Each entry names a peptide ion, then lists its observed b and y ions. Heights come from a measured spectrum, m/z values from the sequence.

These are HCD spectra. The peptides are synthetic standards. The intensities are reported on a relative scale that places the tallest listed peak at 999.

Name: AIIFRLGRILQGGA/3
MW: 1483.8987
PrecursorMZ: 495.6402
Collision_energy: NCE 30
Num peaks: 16
147.076 90 y2
185.128 70 b2
204.098 50 y3
332.156 10 y4
464.298 40 b8²⁺
520.840 40 b9²⁺
577.382 130 b10²⁺
594.354 160 y11²⁺
601.382 70 b5
641.411 260 b11²⁺
650.896 999 y12²⁺
669.922 170 b12²⁺
698.433 250 b13²⁺
707.438 70 y13²⁺
771.447 30 y8
884.531 20 y9

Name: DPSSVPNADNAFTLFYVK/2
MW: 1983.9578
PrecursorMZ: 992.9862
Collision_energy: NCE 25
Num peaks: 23
147.113 20 y1
213.087 40 b2
246.181 30 y2
300.119 80 b3
387.151 160 b4
409.245 70 y3
486.219 330 b5
556.313 50 y4
669.397 20 y5
750.380 400 y13²⁺
768.352 20 b8
770.445 40 y6
799.914 70 y14²⁺
917.513 30 y7
935.473 10 y17²⁺
988.550 20 y8
1102.593 40 y9
1217.620 50 y10
1288.657 30 y11
1402.700 30 y12
1499.753 999 y13
1598.821 30 y14
1685.853 20 y15

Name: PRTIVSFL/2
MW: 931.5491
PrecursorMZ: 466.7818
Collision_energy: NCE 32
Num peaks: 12
132.102 470 y1
234.650 20 b4²⁺
254.161 60 b2
279.170 300 y2
284.184 30 b5²⁺
327.700 80 b6²⁺
355.209 50 b3
366.202 10 y3
468.293 220 b4
567.361 440 b5
654.393 999 b6
801.462 529 b7

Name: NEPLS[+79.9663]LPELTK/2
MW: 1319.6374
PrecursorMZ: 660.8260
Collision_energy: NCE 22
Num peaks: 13
147.113 30 y1
244.093 210 b2
248.160 50 y2
341.146 10 b3
454.230 20 b4
490.287 140 y4
539.283 999 y9²⁺
587.340 100 y5
603.805 30 y10²⁺
700.424 40 y6
867.422 60 y7
1073.491 60 b9
1077.559 320 y9

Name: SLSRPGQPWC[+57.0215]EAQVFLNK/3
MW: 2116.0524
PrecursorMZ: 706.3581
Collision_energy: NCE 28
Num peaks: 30
147.113 132 y1
201.123 132 b2
261.156 226 y2
363.698 151 b7²⁺
374.240 113 y3
412.225 189 b8²⁺
444.257 151 b4
505.264 113 b9²⁺
521.308 245 y4
585.280 132 b10²⁺
598.331 57 b6
620.377 132 y5
647.816 38 y10²⁺
649.801 75 b11²⁺
685.320 151 b12²⁺
696.342 264 y11²⁺
726.389 999 b7
748.435 113 y6
798.883 57 b14²⁺
819.472 226 y7
837.409 38 y14²⁺
915.459 38 y15²⁺
948.515 264 y8
958.975 207 y16²⁺
1009.521 132 b9
1108.546 396 y9
1169.552 19 b10
1294.625 38 y10
1298.595 38 b11
1391.678 38 y11

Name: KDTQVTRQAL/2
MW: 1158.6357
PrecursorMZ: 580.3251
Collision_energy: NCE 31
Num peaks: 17
132.102 85 y1
203.139 53 y2
244.129 404 b2
331.198 43 y3
345.177 149 b3
415.230 96 b7²⁺
473.235 43 b4
479.259 202 b8²⁺
487.299 138 y4
514.778 765 b9²⁺
572.304 542 b5
588.346 627 y5
687.415 436 y6
815.473 276 y7
829.453 53 b7
916.521 850 y8
1031.548 999 y9

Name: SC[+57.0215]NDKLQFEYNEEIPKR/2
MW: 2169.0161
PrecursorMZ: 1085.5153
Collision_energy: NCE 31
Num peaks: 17
175.119 390 y1
248.070 460 b2
400.267 969 y3
477.140 270 b4
513.351 270 y4
642.393 270 y5
700.301 250 b11²⁺
718.319 629 b6
846.377 270 b7
847.449 170 y13²⁺
885.479 210 y7
993.446 220 b8
1048.542 480 y8
1177.585 460 y9
1324.653 749 y10
1452.712 999 y11
1565.796 599 y12

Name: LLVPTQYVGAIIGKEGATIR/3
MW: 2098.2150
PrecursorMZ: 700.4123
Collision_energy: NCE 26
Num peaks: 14
227.175 410 b2
326.244 80 b3
593.351 10 y12²⁺
642.885 20 y13²⁺
646.352 10 y6
724.417 30 y14²⁺
788.446 50 y15²⁺
831.468 30 y8
838.970 50 y16²⁺
887.497 999 y17²⁺
937.031 170 y18²⁺
944.552 20 y9
993.573 10 y19²⁺
1185.695 20 y12